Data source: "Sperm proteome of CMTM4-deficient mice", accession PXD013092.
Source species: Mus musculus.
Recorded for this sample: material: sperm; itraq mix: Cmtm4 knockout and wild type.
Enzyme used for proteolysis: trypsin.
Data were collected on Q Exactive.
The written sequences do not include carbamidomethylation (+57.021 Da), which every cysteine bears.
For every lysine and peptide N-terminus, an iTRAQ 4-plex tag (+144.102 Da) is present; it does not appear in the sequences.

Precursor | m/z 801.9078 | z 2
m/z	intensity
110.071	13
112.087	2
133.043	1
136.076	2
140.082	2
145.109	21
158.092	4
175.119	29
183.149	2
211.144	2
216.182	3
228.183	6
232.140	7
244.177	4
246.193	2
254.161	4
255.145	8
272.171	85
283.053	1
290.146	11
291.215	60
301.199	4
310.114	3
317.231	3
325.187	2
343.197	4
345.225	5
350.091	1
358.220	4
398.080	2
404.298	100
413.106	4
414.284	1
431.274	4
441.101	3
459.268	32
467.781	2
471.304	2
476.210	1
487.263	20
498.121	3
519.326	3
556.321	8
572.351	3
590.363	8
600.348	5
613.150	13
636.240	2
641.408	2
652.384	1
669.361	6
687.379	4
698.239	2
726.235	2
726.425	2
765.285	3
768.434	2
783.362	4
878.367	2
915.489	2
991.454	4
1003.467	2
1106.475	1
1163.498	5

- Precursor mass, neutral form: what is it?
  Neutral mass: 1601.801 Da; formula: (m/z − 1.00728) × 2.

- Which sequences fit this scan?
  VNEISVEVDSDPR (confidence 99%)

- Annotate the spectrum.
  112.087 (immonium R-NH3), 145.109 (tag ion), 158.092 (y1-NH3), 175.119 (y1), 216.182 (a1), 244.177 (b1), 254.161 (y2-H2O), 255.145 (y2-NH3), 272.171 (y2), 358.220 (b2), 459.268 (a3), 487.263 (b3), 572.351 (a4), 600.348 (b4), 669.361 (b5-H2O), 687.379 (b5), 768.434 (b6-H2O), 915.489 (b7), 1003.467 (y9)